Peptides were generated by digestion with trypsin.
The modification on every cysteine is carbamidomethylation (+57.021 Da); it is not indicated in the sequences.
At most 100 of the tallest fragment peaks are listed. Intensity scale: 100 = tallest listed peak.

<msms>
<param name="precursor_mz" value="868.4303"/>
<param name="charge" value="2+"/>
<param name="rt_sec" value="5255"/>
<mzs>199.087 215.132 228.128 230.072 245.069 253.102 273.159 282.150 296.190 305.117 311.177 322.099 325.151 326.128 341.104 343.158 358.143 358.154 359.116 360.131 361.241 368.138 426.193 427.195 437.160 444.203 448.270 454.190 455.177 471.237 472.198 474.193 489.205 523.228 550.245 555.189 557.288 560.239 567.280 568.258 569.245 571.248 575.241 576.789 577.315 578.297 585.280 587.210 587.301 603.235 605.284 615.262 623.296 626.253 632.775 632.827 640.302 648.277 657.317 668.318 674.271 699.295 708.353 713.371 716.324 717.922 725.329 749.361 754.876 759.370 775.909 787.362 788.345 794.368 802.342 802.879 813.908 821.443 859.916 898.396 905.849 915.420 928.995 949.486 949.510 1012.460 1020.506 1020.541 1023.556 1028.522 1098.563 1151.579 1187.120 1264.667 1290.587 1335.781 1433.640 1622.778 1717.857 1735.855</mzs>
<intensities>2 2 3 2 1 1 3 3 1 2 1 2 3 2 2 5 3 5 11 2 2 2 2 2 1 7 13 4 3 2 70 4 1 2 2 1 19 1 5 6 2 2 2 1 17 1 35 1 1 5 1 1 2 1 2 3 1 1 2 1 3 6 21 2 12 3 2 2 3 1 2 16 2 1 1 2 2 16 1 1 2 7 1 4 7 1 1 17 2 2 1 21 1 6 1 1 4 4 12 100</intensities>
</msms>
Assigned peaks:
1735.86	precursor
472.20	b4
585.28	b5
708.35	y6
1151.58	y10
557.29	a5
1020.54	y9
787.36	b7
821.44	y7
716.32	b6
359.12	internal NDE
949.51	y8
915.42	b8
1264.67	y11
699.30	b6-NH3
568.26	b5-NH3
567.28	b5-H2O
343.16	b3
454.19	b4-H2O
1622.78	y14
754.88	y13++
325.15	b3-H2O
632.83	y11++
455.18	b4-NH3
1028.52	b9
361.24	y3
802.88	y14-H2O++
759.37	a7
898.40	b8-NH3
859.92	precursor-NH3++
Potential peptides: {"INDEIMAQIM(+15.99)EAITK": 0.99}
Modified residues: oxidation on M10 | Calculated mass: 1734.8532 Da | Matched intensity: 70% | Backbone bonds with an ion: 10 of 14 | Residues the ladder does not order: M10-A12, I13-K15